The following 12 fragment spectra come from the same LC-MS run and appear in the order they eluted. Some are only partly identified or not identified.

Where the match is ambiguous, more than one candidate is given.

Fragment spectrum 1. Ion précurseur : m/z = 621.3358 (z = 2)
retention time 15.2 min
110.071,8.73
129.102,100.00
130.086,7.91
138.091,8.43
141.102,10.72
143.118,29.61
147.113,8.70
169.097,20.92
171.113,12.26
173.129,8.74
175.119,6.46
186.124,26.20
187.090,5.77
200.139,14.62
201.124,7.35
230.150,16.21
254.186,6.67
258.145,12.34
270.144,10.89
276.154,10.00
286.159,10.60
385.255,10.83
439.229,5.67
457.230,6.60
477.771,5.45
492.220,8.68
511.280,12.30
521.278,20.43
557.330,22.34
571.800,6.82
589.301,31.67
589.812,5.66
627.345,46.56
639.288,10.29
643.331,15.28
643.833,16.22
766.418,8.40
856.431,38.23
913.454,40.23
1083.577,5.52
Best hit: VTKPEAGH[Carbamidomethyl]FAK
Probability: 50%
Runners-up: VTKPE[Carbamidomethyl]AGHFAK, 20%
Assignments, assuming the first: y1 = 147.113, y8 = 913.454, y8^2+ = 457.230, y9^2+ = 521.278, y10^2+ = 571.800, b2 = 201.124, b8^2+ = 439.229, y1-H2O = 129.102, y1-NH3 = 130.086, y2-H2O = 200.139, a2 = 173.129, H immonium = 110.071

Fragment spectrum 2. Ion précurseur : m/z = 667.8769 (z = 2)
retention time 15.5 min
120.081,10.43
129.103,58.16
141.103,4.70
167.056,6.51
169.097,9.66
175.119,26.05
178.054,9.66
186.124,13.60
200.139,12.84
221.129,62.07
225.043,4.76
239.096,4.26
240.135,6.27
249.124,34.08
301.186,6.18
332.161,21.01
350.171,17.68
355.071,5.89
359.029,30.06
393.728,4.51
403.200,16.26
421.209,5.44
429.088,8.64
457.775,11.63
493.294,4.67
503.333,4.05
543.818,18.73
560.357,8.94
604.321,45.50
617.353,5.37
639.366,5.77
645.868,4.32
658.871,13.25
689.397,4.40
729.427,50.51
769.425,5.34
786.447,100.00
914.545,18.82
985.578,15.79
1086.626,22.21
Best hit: TFTAKPE[Carbamidomethyl]TVKR
Probability: 40%
Runners-up: TFTAKPETVK[Carbamidomethyl]R, 35%
Assignments, assuming the first: y1 = 175.119, y4 = 503.333, y5 = 689.397, y6 = 786.447, y6^2+ = 393.728, y7 = 914.545, y7^2+ = 457.775, y8 = 985.578, y8^2+ = 493.294, y9 = 1086.626, y9^2+ = 543.818, y10^2+ = 617.353, b2 = 249.124, b3 = 350.171, b4 = 421.209, y6-NH3 = 769.425, b3-H2O = 332.161, b4-H2O = 403.200, a2 = 221.129, parent-H2O^2+ = 658.871, internal AK = 200.139, internal TAK = 301.186, F immonium = 120.081

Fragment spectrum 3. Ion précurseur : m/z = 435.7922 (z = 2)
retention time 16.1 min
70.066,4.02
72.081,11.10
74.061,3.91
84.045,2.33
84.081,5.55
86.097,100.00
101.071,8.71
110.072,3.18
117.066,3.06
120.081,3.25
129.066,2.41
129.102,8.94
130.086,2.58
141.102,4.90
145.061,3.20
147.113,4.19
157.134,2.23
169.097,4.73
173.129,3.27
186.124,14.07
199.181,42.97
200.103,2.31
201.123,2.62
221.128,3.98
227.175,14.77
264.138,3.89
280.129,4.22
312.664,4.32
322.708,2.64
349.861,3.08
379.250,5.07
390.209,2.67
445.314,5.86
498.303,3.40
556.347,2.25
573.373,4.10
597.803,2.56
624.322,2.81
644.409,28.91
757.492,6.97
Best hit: LLAQK[Carbamidomethyl]LK
Probability: 75%
Runners-up: none
Assignments: y1 = 147.113, y3 = 445.314, y4 = 573.373, y5 = 644.409, y5^2+ = 322.708, y6 = 757.492, y6^2+ = 379.250, b2 = 227.175, y1-H2O = 129.102, y1-NH3 = 130.086, y4-NH3 = 556.347, a2 = 199.181, internal AQ = 200.103, internal LAQK[Carbamidomethyl] = 498.303, Q-NH3 immonium = 84.045, K-NH3 immonium = 84.081, L/I immonium = 86.097, Q immonium = 101.071

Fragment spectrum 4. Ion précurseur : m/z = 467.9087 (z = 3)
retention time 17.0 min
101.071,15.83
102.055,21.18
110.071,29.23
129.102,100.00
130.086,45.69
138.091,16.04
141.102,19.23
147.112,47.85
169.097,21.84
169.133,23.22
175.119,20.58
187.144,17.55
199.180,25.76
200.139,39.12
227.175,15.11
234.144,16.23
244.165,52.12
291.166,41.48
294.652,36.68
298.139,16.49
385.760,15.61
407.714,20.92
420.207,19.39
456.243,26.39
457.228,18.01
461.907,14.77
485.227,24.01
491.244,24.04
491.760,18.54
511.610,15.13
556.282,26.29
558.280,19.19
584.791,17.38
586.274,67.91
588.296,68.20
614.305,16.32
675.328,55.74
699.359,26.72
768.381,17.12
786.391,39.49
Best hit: M[Oxidation]RLNT[Dehydrated]LSPAEGSK
Probability: 85%
Runners-up: none
Theoretical neutral mass: 1400.7082 Da; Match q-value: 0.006
Assignments: y1 = 147.112, y2 = 234.144, y3 = 291.166, y4 = 420.207, y5 = 491.244, y6 = 588.296, y6^2+ = 294.652, y7 = 675.328, b5 = 614.305, b7^2+ = 407.714, b8^2+ = 456.243, b9^2+ = 491.760, b10^2+ = 556.282, b11^2+ = 584.791, y1-H2O = 129.102, y1-NH3 = 130.086, parent-H2O^3+ = 461.907, internal PA-CO = 141.102, internal PA = 169.097, internal PAE = 298.139, E immonium = 102.055

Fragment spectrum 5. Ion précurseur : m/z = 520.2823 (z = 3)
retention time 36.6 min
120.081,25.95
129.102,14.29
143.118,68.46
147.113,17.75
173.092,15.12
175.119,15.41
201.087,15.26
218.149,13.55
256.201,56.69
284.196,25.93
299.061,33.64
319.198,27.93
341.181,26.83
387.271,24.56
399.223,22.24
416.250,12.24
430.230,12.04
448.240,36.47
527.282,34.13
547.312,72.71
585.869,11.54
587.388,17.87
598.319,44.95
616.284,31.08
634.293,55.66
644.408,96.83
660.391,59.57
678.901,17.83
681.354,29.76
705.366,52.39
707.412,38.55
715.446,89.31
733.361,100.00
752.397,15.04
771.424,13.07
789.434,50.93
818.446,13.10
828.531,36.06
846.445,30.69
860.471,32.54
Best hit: [Carbamidomethyl]-LIDQATAEIVETAK
Probability: 70%
Runners-up: none
Assignments: y1 = 147.113, y2 = 218.149, y3 = 319.198, y4 = 448.240, y5 = 547.312, y6 = 660.391, y7 = 789.434, y8 = 860.471, b2 = 284.196, b3 = 399.223, b4 = 527.282, b5 = 598.319, y1-H2O = 129.102, y4-H2O = 430.230, y7-H2O = 771.424, b6-H2O = 681.354, b7-H2O = 752.397, a1 = 143.118, a2 = 256.201, internal AT = 173.092, internal AE = 201.087

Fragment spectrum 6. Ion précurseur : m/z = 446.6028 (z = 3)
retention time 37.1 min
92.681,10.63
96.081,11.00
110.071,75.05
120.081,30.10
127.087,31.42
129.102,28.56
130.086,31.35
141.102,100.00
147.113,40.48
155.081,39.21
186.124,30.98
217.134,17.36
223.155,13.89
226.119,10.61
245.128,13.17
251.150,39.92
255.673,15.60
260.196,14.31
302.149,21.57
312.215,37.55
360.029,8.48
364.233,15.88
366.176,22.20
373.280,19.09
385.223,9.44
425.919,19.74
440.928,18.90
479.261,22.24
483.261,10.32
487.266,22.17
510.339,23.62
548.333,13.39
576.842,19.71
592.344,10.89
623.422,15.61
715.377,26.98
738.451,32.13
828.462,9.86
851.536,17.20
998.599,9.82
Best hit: [Carbamidomethyl]-KGPFIDLHLLK
Probability: 55%
Runners-up: K[Carbamidomethyl]GPFIDLHLLK, 35%
Assignments, assuming the first: y1 = 147.113, y2 = 260.196, y3 = 373.280, y4 = 510.339, y4^2+ = 255.673, y5 = 623.422, y5^2+ = 312.215, y6 = 738.451, y7 = 851.536, y8 = 998.599, y9^2+ = 548.333, y10^2+ = 576.842, b1 = 186.124, b4 = 487.266, b6 = 715.377, b7 = 828.462, b8^2+ = 483.261, y1-H2O = 129.102, y1-NH3 = 130.086, b2-NH3 = 226.119, parent-NH3^3+ = 440.928, internal GP-CO = 127.087, internal GP = 155.081, internal PF-CO = 217.134, internal LH-CO = 223.155, internal PF = 245.128, internal LH = 251.150, internal GPF = 302.149, internal LHL = 364.233, internal DLH = 366.176, internal IDLH = 479.261, H immonium = 110.071, F immonium = 120.081

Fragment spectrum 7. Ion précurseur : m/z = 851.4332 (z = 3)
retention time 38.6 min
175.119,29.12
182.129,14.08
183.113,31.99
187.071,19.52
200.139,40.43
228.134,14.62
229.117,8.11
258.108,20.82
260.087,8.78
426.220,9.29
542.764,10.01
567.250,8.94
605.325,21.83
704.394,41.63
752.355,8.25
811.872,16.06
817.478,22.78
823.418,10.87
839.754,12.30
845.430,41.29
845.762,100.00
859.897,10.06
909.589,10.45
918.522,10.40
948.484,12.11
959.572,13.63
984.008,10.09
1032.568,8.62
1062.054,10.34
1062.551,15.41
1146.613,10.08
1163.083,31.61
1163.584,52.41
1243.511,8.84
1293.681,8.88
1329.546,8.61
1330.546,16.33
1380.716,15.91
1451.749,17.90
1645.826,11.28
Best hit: QVSDGVAHIH[Carbamidomethyl]ASFNNTIVTITDR
Probability: 90%
Runners-up: none
Theoretical neutral mass: 2551.2779 Da; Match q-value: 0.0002
Assignments: y1 = 175.119, y5 = 605.325, y6 = 704.394, y7 = 817.478, y8 = 918.522, y9 = 1032.568, y10 = 1146.613, y11 = 1293.681, y12 = 1380.716, y13 = 1451.749, y14 = 1645.826, y14^2+ = 823.418, y16^2+ = 948.484, y17^2+ = 984.008, y19^2+ = 1062.054, y21^2+ = 1163.083, b2 = 228.134, b10-NH3^2+ = 542.764, b14-NH3^2+ = 752.355, b16-NH3^2+ = 859.897, a2 = 200.139, parent-H2O^3+ = 845.430, parent-NH3^3+ = 845.762, internal SDG = 260.087, y19^2+ 13C = 1062.551, y21^2+ 13C = 1163.584

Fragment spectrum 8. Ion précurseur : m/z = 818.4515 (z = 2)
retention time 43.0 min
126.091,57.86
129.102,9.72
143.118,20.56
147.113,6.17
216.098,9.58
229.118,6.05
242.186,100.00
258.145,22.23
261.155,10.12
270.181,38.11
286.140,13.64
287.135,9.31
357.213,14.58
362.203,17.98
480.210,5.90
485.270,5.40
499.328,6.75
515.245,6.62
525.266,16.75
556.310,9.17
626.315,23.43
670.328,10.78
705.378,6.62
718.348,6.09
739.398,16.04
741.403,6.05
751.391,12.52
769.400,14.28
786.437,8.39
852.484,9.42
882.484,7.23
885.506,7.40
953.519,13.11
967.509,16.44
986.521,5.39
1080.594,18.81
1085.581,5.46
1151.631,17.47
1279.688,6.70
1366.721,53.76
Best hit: K[Acetyl]VSQALDILTYTNK
Probability: 90%
Runners-up: none
Theoretical neutral mass: 1634.8879 Da
Assignments: y1 = 147.113, y2 = 261.155, y3 = 362.203, y4 = 525.266, y5 = 626.315, y6 = 739.398, y7 = 852.484, y8 = 967.509, y9 = 1080.594, y10 = 1151.631, y11 = 1279.688, y12 = 1366.721, b2 = 270.181, b3 = 357.213, b4 = 485.270, b5 = 556.310, y1-H2O = 129.102, a1 = 143.118, a2 = 242.186, internal SQ = 216.098, internal LD = 229.118, internal SQA = 287.135, internal TYTN = 480.210, K(ac)-NH3 immonium = 126.091

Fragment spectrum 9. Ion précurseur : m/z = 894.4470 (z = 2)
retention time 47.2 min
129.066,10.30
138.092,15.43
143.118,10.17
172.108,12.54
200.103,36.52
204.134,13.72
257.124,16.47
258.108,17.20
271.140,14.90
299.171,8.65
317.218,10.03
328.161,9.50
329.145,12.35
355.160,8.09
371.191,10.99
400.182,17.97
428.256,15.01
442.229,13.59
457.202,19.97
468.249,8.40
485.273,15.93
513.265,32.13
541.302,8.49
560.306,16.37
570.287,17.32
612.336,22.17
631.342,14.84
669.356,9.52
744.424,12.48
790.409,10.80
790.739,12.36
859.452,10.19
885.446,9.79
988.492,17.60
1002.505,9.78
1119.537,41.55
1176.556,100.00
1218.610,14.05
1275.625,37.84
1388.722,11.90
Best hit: unassigned

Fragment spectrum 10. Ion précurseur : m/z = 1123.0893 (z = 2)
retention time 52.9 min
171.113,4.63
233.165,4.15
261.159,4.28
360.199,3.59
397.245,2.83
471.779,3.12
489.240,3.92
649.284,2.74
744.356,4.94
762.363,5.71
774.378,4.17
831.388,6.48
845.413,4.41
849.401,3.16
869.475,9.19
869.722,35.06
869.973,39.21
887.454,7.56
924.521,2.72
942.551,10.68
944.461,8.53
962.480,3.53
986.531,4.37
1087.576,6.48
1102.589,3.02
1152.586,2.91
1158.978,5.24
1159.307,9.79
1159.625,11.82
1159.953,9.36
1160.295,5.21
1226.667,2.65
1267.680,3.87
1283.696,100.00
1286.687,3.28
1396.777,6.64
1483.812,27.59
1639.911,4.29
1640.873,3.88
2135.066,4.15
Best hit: IFTEDGVSIPVTVIE[Carbamidomethyl]VEANR
Probability: 70%
Runners-up: none
Assignments: y3 = 360.199, y4 = 489.240, y6 = 774.378, y7 = 887.454, y8 = 986.531, y9 = 1087.576, y11 = 1283.696, y12 = 1396.777, y13 = 1483.812, y15 = 1639.911, b2 = 261.159, b7 = 762.363, b8 = 849.401, b9 = 962.480, b7-H2O = 744.356, b8-H2O = 831.388, b9-H2O = 944.461, a2 = 233.165, internal VSIP = 397.245

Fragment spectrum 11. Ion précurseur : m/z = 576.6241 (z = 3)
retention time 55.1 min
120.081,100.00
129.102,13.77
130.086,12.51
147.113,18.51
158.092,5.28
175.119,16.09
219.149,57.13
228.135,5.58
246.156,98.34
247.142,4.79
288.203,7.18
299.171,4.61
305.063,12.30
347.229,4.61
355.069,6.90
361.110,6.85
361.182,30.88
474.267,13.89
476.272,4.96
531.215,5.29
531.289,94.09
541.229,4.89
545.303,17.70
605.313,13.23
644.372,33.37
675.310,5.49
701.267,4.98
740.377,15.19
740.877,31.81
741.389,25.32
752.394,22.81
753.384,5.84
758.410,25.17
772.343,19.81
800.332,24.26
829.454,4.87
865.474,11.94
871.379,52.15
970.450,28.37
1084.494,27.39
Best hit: FVESVDVAVNLGIDAR and an aluminium ion in place of three protons (+23.958 Da), position not fixed by the fragments
Probability: 90%
Runners-up: none
Assignments: y1 = 175.119, y2 = 246.156, y3 = 361.182, y4 = 474.267, y5 = 531.289, y6 = 644.372, y7 = 758.410, b2 = 247.142, b6 = 701.267, b7 = 800.332, b8 = 871.379, b9 = 970.450, b10 = 1084.494, y1-NH3 = 158.092, y7-NH3 = 741.389, a2 = 219.149, a7 = 772.343, internal NL = 228.135, F immonium = 120.081

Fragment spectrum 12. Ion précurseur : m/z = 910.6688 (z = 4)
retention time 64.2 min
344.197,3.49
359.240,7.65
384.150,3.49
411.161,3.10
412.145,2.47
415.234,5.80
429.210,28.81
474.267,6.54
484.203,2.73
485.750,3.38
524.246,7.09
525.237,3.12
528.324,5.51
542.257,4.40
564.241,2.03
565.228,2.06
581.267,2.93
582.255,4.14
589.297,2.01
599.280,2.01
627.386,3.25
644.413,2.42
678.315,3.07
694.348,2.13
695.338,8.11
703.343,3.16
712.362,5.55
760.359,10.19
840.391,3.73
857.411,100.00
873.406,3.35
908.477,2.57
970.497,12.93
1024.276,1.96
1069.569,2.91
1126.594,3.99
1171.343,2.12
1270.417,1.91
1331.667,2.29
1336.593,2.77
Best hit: unknown

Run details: Conditions of this sample: method: data-dependent acquisition. enzyme=trypsin. Acquired with HCD fragmentation.